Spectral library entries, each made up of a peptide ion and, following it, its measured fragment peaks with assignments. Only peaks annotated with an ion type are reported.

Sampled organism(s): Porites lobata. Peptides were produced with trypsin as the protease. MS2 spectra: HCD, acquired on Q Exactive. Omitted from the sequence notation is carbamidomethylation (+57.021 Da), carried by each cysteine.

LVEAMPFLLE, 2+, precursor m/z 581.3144
'84.045': 5 "E-H2O immonium", '86.097': 100 "L/I immonium", '102.055': 6 "E immonium", '104.053': 2 "M immonium"
'120.081': 15 "F immonium", '130.050': 8 "y1-H2O+", '148.060': 26 "y1+", '185.165': 15 "a2+"
'199.181': 5 "int(LL-CO)", '201.087': 2 "int(EA)", '201.123': 4 "int(VE-CO)", '213.160': 10 "b2+"
'217.133': 4 "int(PF-CO)", '227.175': 4 "int(LL)", '229.118': 3 "int(VE)", '243.134': 3 "y2-H2O+"
'245.128': 11 "int(PF)", '261.144': 20 "y2+", '300.155': 3 "int(VEA)", '332.128': 2 "int(EAM)"
'342.202': 2 "b3+", '358.212': 15 "int(PFL)", '376.170': 2 "int(MPF)", '413.239': 7 "b4+"
'471.296': 5 "int(PFLL)", '516.285': 2 "a5+", '544.279': 6 "b5+", '618.349': 3 "y5+"
'641.333': 2 "b6+", '788.400': 3 "b7+"
Confidence: near certain

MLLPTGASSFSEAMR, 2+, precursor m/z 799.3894
'120.081': 4 "F immonium", '159.076': 1 "int(TG)", '171.113': 21 "int(PT-CO)", '175.119': 9 "y1+"
'183.149': 4 "int(LP-CO)", '199.108': 18 "int(PT)", '199.181': 2 "int(LL-CO)", '211.144': 5 "int(LP)"
'212.103': 1 "int(TGA-H2O)", '217.137': 80 "a2+", '227.175': 1 "int(LL)", '230.113': 2 "int(TGA)"
'238.118': 5 "int(PTG-H2O)", '245.132': 100 "b2+", '256.129': 8 "int(PTG)", '306.159': 3 "y2+"
'327.166': 11 "int(PTGA)", '358.215': 13 "b3+", '377.196': 7 "y3+", '414.198': 4 "int(PTGAS)"
'572.257': 1 "y11++", '593.272': 9 "y5+", '611.778': 8 "y12-H2O++", '620.784': 77 "y12++"
'668.321': 3 "y13-H2O++", '677.327': 19 "y13++", '740.338': 11 "y6+", '827.371': 16 "y7+"
'914.402': 31 "y8+", '985.438': 9 "y9+", '1042.461': 43 "y10+", '1125.504': 2 "y11-H2O+"
'1143.509': 30 "y11+", '1222.552': 5 "y12-H2O+", '1240.562': 95 "y12+", '1353.645': 6 "y13+"
Confidence: near certain

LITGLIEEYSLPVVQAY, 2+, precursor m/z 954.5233
'136.076': 60 "Y immonium", '182.081': 85 "y1+", '199.181': 30 "a2+", '227.176': 42 "b2+"
'253.118': 31 "y2+", '272.160': 41 "int(ITG)", '296.197': 58 "int(PVV)", '299.171': 35 "int(VQA)"
'363.165': 53 "y3-H2O+", '364.150': 24 "y3-NH3+", '381.177': 32 "y3+", '385.244': 52 "b4+"
'424.256': 100 "int(PVVQ)", '470.334': 21 "a5+", '495.293': 40 "int(PVVQA)", '498.329': 49 "b5+"
'611.411': 39 "b6+", '676.367': 73 "y6+", '869.494': 25 "b8+", '1101.583': 61 "b10-H2O+"
'1214.669': 45 "b11-H2O+", '1232.678': 27 "b11+"
Confidence: near certain

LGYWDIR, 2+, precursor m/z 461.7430
'86.097': 100 "L/I immonium", '136.076': 65 "Y immonium", '143.118': 15 "a2+", '159.092': 6 "W immonium"
'171.113': 20 "b2+", '175.119': 9 "y1+", '271.176': 2 "y2-NH3+", '288.203': 45 "y2+"
'302.113': 1 "int(WD)", '322.154': 4 "int(YW-CO)", '334.176': 2 "b3+", '350.149': 1 "int(YW)"
'376.692': 3 "y5++", '403.230': 10 "y3+", '572.282': 1 "y4-NH3+", '589.309': 14 "y4+"
'752.375': 6 "y5+", '809.394': 15 "y6+"
Confidence: near certain